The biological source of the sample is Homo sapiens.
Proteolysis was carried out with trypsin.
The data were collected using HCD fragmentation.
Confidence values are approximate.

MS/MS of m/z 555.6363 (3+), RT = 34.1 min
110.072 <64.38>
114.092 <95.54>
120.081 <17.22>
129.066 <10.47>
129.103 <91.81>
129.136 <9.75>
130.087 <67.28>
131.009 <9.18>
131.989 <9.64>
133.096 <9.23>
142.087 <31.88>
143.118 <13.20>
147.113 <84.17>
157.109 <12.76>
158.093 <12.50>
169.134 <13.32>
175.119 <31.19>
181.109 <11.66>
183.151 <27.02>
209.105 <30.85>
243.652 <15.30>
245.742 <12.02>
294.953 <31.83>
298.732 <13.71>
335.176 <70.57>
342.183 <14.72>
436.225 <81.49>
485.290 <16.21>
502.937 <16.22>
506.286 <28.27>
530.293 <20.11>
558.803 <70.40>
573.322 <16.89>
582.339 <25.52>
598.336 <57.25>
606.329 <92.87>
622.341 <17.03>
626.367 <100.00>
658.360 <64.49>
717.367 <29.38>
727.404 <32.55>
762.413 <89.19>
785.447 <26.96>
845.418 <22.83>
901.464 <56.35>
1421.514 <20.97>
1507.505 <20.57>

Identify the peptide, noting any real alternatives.
[Acetyl]-VAHRPVTQQGLTGMK
Certainty: 0.99

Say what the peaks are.
  110.072 Imm-H
  114.092 a1+
  129.103 y1-H2O+
  130.087 y1-NH3+
  142.087 b1+
  147.113 y1+
  181.109 internal-AH-CO
  209.105 internal-AH
  335.176 y3+
  436.225 y4+
  506.286 b4+
  530.293 b9++
  558.803 b10++
  606.329 y6+
  658.360 y12++
  717.367 y7-NH3+
  762.413 y14++
  785.447 b7-H2O+
  845.418 y8-NH3+